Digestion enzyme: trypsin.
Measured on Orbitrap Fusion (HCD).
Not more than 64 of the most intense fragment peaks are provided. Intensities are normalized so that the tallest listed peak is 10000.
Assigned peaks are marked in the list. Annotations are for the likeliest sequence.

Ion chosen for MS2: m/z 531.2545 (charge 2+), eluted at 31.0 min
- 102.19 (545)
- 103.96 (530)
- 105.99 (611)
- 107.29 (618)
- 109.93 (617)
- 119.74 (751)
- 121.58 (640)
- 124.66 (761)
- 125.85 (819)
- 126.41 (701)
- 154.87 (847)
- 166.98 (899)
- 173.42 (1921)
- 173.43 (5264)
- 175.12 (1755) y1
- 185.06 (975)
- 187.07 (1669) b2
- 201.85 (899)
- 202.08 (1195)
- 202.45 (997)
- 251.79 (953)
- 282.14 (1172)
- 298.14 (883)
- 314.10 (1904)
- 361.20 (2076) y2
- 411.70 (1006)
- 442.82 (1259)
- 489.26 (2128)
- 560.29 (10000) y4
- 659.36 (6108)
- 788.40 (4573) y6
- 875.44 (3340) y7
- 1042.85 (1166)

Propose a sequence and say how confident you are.
EGSLDQAWR
Probability correct: 95%
Runners-up: -

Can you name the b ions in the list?
b2.

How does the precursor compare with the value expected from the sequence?
The calculated value is m/z 531.2542, and the resulting error is +0.6 ppm.

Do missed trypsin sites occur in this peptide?
There are none.